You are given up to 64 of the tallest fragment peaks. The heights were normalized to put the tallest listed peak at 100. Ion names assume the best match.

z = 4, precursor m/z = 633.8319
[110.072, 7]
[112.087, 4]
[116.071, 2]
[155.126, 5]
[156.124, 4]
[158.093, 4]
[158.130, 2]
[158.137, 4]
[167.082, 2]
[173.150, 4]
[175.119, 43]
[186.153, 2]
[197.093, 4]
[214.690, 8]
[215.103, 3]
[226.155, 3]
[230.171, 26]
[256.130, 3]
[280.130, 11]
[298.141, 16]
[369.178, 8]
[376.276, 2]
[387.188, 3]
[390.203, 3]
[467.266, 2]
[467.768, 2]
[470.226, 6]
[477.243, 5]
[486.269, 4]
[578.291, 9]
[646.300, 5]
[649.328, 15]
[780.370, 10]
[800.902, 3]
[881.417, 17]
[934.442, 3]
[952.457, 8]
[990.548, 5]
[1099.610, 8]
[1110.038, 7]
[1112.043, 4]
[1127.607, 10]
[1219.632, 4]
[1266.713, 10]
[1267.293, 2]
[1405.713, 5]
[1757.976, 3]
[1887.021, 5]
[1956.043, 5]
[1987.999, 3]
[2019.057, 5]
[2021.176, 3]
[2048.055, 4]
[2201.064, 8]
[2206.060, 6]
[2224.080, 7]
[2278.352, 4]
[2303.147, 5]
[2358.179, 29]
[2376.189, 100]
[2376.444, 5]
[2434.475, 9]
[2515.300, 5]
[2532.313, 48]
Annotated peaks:
y1	175.119
y4	486.269
y5	646.300
y8	1219.632
y9	1405.713
b1	390.203
b4++	467.266
b5	990.548
b6	1127.607
b9	1757.976
b10	1887.021
y1-NH3	158.093
a6	1099.610
p	2532.313
imm. H	110.072
imm. R-NH3	112.087
tag ion	230.171
b4++ isotope	467.768
Top hit: (tmt)-C(cam)GK(tmt)EGHWSK(tmt)EC(cam)PVDR
Confidence: 99%
Modified residues: a TMT 6/10/11-plex tag on the N-terminus, carbamidomethylation on C1, a TMT 6/10/11-plex tag on K3, a TMT 6/10/11-plex tag on K9 and carbamidomethylation on C11
Chemical formula: C100[13C]12H177N28[15N]3O31S2
Monoisotopic mass: 2531.2982 Da
Mass error: +0.1 ppm
Matched intensity: 33%
Bond coverage: 9 of 14
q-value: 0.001
Protein's organism: Homo sapiens
Order taken from the database: G2-E4, S8-K9, P12-D14

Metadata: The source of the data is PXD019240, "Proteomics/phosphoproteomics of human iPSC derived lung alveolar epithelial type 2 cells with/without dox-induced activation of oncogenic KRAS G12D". The sample derives from Homo sapiens. The sample: strain: iPSC line with NKX2-1 GFP and SFTPC tdTomato reporters; material: iPSC-derived alveolar epithelial type 2 cells; genotype: doxycycline-inducible KRAS G12D in AAVS1; extract: whole proteome; tmt mix: doxycycline vs vehicle. The proteins were cleaved with trypsin. The instrument in this experiment was Q Exactive HF-X. Note that fragments of known charge are reported as if singly charged.